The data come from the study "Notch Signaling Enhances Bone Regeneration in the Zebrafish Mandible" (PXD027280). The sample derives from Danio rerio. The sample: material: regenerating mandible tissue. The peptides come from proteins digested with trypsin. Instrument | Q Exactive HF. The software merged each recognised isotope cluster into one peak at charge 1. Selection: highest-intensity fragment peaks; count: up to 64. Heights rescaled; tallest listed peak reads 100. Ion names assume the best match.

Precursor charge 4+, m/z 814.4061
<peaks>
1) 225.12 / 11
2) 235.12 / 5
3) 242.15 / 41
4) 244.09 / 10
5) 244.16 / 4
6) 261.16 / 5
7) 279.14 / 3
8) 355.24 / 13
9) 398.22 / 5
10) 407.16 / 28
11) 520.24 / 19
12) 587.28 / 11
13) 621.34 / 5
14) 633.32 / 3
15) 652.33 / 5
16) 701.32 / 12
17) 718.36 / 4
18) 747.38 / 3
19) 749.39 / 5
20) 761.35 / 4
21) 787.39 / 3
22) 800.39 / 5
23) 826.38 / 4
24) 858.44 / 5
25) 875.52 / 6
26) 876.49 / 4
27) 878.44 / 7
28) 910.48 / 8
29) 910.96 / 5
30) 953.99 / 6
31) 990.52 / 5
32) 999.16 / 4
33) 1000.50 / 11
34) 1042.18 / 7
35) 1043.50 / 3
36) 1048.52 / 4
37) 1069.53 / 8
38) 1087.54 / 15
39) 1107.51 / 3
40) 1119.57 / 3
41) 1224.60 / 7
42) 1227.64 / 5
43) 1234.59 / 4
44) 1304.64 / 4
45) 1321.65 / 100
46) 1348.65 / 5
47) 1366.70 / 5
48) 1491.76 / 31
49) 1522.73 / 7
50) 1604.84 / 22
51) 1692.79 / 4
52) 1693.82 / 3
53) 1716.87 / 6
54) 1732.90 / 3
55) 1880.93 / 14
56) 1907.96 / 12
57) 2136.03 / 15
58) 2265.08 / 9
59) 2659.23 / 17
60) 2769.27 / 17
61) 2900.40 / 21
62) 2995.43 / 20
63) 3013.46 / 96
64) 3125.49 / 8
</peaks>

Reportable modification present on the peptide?
Nope.

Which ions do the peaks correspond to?
225.12 (b2-NH3), 235.12 (int PH), 242.15 (b2), 244.09 (int EGG), 261.16 (y3), 355.24 (b3), 398.22 (y4), 621.34 (int PHSSLV), 652.33 (y13-H2O++), 701.32 (y7), 800.39 (y8), 858.44 (y17-NH3++), 910.48 (y18++), 953.99 (y19++), 1000.50 (y10), 1069.53 (y11-H2O), 1087.54 (y11), 1119.57 (b9), 1224.60 (y12), 1304.64 (y13-NH3), 1321.65 (y13), 1348.65 (b12), 1491.76 (y15), 1522.73 (b14), 1604.84 (y16), 1732.90 (y17), 2136.03 (y22), 2265.08 (y23), 2659.23 (y26), 2769.27 (y27-H2O), 2900.40 (y28), 2995.43 (y29-H2O), 3013.46 (y29)

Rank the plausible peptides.
IQLLQHEQEGGDSSQIGLPHSSLVSSEHGGK [0.99]

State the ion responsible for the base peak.
m/z 1321.65 represents y13, namely the last 13 residues (PHSSLVSSEHGGK), charge 1+.